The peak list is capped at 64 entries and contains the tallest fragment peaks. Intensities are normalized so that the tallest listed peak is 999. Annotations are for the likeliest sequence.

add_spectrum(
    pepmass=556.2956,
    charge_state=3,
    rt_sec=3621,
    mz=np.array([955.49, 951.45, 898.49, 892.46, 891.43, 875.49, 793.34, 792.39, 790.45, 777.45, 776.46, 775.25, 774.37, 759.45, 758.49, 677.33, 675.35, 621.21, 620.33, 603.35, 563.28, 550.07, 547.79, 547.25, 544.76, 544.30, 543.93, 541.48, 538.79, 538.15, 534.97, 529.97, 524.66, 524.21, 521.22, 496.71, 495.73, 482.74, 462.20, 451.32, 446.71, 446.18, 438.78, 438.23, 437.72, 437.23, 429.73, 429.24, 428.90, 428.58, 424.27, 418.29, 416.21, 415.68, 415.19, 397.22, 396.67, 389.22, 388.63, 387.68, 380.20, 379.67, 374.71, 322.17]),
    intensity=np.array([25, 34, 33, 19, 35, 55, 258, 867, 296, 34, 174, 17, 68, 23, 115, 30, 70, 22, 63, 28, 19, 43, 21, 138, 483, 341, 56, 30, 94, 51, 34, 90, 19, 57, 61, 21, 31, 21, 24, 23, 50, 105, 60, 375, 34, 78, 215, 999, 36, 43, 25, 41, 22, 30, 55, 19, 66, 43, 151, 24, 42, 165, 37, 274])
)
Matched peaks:
* 396.67 = y7^2
* 418.29 = b1
* 446.18 = y8^2
* 462.20 = y3
* 547.25 = b2
* 563.28 = y4
* 620.33 = y5
* 621.21 = y5 isotope
* 675.35 = b3
* 677.33 = y6
* 758.49 = b4-H2O
* 776.46 = b4
* 777.45 = b4 isotope
* 792.39 = y7
* 793.34 = y7 isotope
* 875.49 = b5
* 891.43 = y8
* 892.46 = y8 isotope
Ranking:
* (tmtpro)-IEQTVDGGTTWR	confident, 99%
Modified residues: a TMTpro tag on the N-terminus | Calculated mass: 1665.8647 Da | Backbone bonds with an ion: 9 of 11 | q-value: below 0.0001 | Source protein: Amine oxidase (KY5_6313, A0A291QHY4) | Position in protein: 56-67 | Measured neutral mass: 1665.865 Da

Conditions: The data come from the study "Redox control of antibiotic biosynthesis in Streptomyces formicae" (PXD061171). Sample origin: Streptomyces formicae. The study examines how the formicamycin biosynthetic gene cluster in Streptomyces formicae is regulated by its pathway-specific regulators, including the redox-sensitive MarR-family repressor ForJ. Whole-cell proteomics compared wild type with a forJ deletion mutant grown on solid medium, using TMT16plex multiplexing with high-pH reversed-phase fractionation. Sample details: material: whole-cell biomass; medium: SFM agar; time: 5 days growth. Proteins were subjected to digestion with trypsin. Recorded with CID fragmentation (instrument: Orbitrap Eclipse). Fragment tolerance: 0.5 m/z.